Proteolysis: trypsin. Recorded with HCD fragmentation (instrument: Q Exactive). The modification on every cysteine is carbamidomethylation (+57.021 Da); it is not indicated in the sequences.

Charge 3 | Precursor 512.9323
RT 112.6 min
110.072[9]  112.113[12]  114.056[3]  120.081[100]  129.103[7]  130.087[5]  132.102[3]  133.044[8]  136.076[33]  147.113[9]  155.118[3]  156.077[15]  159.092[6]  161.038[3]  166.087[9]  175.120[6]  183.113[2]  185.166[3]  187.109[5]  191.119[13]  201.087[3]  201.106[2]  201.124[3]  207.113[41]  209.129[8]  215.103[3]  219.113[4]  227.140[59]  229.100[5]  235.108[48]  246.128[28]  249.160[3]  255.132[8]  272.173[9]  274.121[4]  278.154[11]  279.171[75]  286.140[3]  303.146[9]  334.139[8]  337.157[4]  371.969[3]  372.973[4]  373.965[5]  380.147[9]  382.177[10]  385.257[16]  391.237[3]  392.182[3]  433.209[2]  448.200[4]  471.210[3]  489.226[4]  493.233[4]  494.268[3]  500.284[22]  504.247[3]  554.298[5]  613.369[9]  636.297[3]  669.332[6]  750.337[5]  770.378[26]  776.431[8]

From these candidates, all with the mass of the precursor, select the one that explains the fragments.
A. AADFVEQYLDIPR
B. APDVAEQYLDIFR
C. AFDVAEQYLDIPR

Final answer: C, AFDVAEQYLDIPR. For the b and y ions, the match counts are 7 for A, 1 for B and 10 for C.

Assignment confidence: 0.99
Ions assigned:
120.081  imm F
136.076  imm Y
500.284  y4
385.257  y3
191.119  a2
613.369  y5
272.173  y2
776.431  y6
334.139  b3
175.120  y1
219.113  b2
286.140  int DVA
504.247  b5
392.182  int YLD
433.209  b4
201.106  b2-H2O